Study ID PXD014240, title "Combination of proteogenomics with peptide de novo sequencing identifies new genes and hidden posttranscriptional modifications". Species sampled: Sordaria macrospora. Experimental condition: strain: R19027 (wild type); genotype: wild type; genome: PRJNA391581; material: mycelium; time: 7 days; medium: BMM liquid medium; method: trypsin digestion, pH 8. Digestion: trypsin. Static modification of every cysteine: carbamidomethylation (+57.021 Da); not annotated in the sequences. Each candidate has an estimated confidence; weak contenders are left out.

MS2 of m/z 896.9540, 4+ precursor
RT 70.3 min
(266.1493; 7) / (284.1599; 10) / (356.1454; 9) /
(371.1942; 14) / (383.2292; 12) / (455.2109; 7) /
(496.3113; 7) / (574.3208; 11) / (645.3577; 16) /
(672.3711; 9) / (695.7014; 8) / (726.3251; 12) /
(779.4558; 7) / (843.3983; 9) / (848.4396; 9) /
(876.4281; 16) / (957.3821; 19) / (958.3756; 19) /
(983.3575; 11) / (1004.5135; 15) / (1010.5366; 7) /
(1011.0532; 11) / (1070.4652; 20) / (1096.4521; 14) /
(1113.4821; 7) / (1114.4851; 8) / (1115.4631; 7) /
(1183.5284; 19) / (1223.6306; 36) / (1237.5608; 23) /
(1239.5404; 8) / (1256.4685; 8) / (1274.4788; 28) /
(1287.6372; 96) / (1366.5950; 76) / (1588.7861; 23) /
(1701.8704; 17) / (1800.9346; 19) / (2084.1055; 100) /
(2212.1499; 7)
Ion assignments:
ion	m/z
y7	876.4281
y8	1004.5135
y11	1287.6372
y14	1588.7861
y15	1701.8704
y16	1800.9346
y19	2084.1055
y20	2212.1499
b8	843.3983
y11-CH4SO	1223.6306
b4-H2O	371.1942
b7-H2O	726.3251
b12-H2O	1183.5284
int(PSV-H2O)	266.1493
int(PSV)	284.1599
int(PEE)	356.1454
int(PSVV)	383.2292
int(PEEV)	455.2109
int(PSVVI)	496.3113
Putative peptide: SLSTPEEVAAESTAQPSVVISTIPADKPIEQSM[Oxidation]R
Posterior probability: 0.90
Molecular formula: C152H254N40O57S
Monoisotopic mass: 3583.7927 Da
Explained intensity: 57%
Backbone bonds with an ion: 9 of 33
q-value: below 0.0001
Protein's organism: Sordaria macrospora